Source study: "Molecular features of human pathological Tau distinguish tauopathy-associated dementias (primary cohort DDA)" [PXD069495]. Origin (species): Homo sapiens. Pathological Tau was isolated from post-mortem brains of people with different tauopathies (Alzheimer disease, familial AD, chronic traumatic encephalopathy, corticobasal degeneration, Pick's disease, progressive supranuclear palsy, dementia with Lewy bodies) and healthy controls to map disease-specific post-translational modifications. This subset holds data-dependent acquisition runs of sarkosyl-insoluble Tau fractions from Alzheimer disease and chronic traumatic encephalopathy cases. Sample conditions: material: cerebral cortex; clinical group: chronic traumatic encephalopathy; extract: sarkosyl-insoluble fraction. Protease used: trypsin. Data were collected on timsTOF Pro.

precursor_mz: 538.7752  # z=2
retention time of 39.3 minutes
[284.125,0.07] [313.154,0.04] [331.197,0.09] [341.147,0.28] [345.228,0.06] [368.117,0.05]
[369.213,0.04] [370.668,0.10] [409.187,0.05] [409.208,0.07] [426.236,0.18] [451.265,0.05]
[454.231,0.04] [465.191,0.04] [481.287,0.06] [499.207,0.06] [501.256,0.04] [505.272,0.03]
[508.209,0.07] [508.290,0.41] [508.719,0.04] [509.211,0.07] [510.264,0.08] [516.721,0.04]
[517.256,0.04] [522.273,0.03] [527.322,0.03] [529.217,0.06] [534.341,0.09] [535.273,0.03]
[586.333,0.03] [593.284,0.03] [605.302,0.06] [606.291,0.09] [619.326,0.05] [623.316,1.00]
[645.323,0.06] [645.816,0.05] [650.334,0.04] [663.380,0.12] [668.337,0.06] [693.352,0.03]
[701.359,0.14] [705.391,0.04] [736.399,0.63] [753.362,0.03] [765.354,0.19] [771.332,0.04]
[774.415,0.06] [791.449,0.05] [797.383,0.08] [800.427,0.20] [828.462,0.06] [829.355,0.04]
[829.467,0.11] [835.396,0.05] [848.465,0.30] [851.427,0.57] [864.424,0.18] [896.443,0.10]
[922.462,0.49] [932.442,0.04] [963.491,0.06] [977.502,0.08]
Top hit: GPADIN(deam)GYIR
Confidence: 99%
Other possibilities: -
Calculated monoisotopic mass: 1075.5298 Da
Mass error: +5.6 ppm
Explained intensity: 53%
Bonds covered: 7 of 9
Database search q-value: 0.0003
Protein match: Inactive phospholipase C-like protein 1 (PLCL1, Q15111)
Residues: 424-433
Organism: Homo sapiens
Neutral mass: 1075.536 Da
Order not shown by the fragments: Y8-R10
Explained peaks:
451.265: y3
508.290: y4
623.316: y5
736.399: y6
851.427: y7
922.462: y8
510.264: y9(2+)
341.147: b4
454.231: b5
606.291: y5-NH3
501.256: y9-H2O(2+)
771.332: b8-H2O
313.154: a4
426.236: a5
284.125: internal PAD